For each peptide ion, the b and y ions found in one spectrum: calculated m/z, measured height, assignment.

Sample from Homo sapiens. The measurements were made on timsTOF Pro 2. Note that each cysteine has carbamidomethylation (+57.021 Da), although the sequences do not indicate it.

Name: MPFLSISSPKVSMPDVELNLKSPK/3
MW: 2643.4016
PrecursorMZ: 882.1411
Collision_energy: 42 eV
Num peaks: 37
244.166 29 y2+
331.198 53 y3+
376.169 100 b3+
459.293 11 y4+
464.777 34 y8++
489.253 67 b4+
572.377 25 y5+
576.285 11 b5+
594.328 71 b11++
620.351 67 y11++
637.844 34 b12++
686.420 31 y6+
689.369 44 b6+
703.365 67 b13++
729.387 12 y13++
776.401 34 b7+
778.921 22 y14++
799.504 28 y7+
858.939 29 b16++
863.433 11 b8+
891.495 46 y16++
928.546 41 y8+
935.011 27 y17++
978.527 25 y18++
1027.615 23 y9+
1035.069 44 y19++
1078.585 27 y20++
1088.581 13 b10+
1093.565 24 b20++
1135.127 52 y21++
1142.642 29 y10+
1201.129 28 b22++
1208.661 28 y22++
1239.694 12 y11+
1274.681 34 b12+
1370.735 39 y12+
1617.802 14 b15+

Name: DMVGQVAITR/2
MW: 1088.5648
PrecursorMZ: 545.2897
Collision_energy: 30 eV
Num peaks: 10
247.075 36 b2+
276.167 60 y2+
346.143 18 b3+
389.251 48 y3+
460.288 42 y4+
559.356 56 y5+
687.415 16 y6+
744.436 100 y7+
843.505 51 y8+
915.460 8 b9+

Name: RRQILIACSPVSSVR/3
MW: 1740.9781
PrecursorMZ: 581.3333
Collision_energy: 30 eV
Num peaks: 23
274.187 33 y2+
322.690 81 y6++
361.219 25 y3+
366.206 22 y7++
426.282 52 b7++
441.268 23 b3+
446.221 36 y8++
448.251 24 y4+
506.298 58 b8++
547.320 24 y5+
549.814 100 b9++
644.373 28 y6+
667.436 45 b5+
691.390 10 b12++
715.395 66 y13++
731.405 44 y7+
734.906 47 b13++
780.520 11 b6+
784.440 27 b14++
793.446 10 y14++
891.435 83 y8+
962.472 21 y9+
1011.588 22 b8+

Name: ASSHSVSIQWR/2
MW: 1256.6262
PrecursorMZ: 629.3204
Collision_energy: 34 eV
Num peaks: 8
361.198 48 y2+
383.167 26 b4+
470.199 44 b5+
489.257 39 y3+
602.341 100 y4+
689.373 70 y5+
788.441 96 y6+
875.473 63 y7+

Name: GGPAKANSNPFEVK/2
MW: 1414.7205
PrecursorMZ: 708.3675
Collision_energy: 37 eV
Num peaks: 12
246.181 27 y2+
283.140 100 b4+
482.272 27 b6+
596.315 50 b7+
619.345 24 y5+
797.390 26 b9+
894.443 26 b10+
934.463 46 y8+
1005.500 67 y9+
1133.595 10 y10+
1170.554 45 b12+
1204.632 33 y11+

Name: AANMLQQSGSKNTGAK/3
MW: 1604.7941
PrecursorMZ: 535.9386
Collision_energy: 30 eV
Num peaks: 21
257.124 13 b3+
353.198 31 y7++
388.165 33 b4+
425.225 96 y9++
489.254 17 y10++
490.262 56 y5+
501.249 43 b5+
553.283 33 y11++
558.777 61 b11++
609.826 69 y12++
618.357 100 y6+
675.346 29 y13++
705.389 16 y7+
732.367 80 y14++
762.410 36 y8+
767.886 69 y15++
844.398 17 b8+
849.442 29 y9+
977.501 41 y10+
1105.560 32 y11+
1116.547 40 b11+

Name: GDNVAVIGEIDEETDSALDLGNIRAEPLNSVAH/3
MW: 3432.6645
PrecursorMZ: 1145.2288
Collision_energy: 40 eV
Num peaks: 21
386.167 16 b4+
457.204 47 b5+
556.273 36 b6+
669.357 63 b7+
689.365 82 y13++
726.378 34 b8+
737.394 42 y7+
745.907 34 y14++
855.421 59 b9+
895.481 85 y17++
937.474 100 y9+
1047.035 15 y20++
1212.574 47 b12+
1233.591 52 y23++
1284.625 59 b25++
1290.133 67 y24++
1320.702 38 y12+
1354.654 74 y25++
1383.165 58 y26++
1439.707 48 y27++
1524.760 37 y29++